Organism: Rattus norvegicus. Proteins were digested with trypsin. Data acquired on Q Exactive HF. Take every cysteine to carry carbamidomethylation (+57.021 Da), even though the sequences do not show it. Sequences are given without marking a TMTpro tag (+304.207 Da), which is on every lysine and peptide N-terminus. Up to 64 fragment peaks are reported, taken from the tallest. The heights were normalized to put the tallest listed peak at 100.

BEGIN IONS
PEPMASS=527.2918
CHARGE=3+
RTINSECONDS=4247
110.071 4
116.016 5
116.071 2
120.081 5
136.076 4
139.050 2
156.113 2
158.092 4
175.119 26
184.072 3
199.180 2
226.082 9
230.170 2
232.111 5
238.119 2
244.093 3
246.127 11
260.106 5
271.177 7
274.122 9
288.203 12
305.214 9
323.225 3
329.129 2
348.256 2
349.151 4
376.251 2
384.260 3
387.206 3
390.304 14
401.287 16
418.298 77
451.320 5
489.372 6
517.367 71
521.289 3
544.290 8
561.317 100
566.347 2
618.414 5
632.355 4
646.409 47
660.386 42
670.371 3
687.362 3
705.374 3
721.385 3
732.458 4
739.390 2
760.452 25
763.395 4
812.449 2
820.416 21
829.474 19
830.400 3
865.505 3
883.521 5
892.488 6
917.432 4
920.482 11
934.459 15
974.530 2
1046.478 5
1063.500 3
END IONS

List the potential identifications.
LVENCVCLLR, 0.99

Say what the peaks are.
158.09: y1-NH3+, 175.12: y1+, 226.08: int. EN-H2O, 232.11: int. CV-CO, 244.09: int. EN, 246.13: int. CL-CO, 260.11: int. CV, 271.18: y2-NH3+, 274.12: int. CL, 288.20: y2+, 305.21: tag ion, 384.26: y3-NH3+, 387.21: int. CLL, 390.30: a1+, 401.29: y3+, 418.30: b1+, 489.37: a2+, 517.37: b2+, 521.29: prec-H2O+++, 544.29: y4-NH3+, 561.32: y4+, 618.41: a3+, 646.41: b3+, 660.39: y5+, 732.46: a4+, 760.45: b4+, 820.42: y6+, 892.49: a5+, 917.43: y7-NH3+, 920.48: b5+, 934.46: y7+, 1046.48: y8-NH3+, 1063.50: y8+

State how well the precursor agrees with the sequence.
The theoretical value, m/z 527.2922, yields a relative error of -0.7 ppm.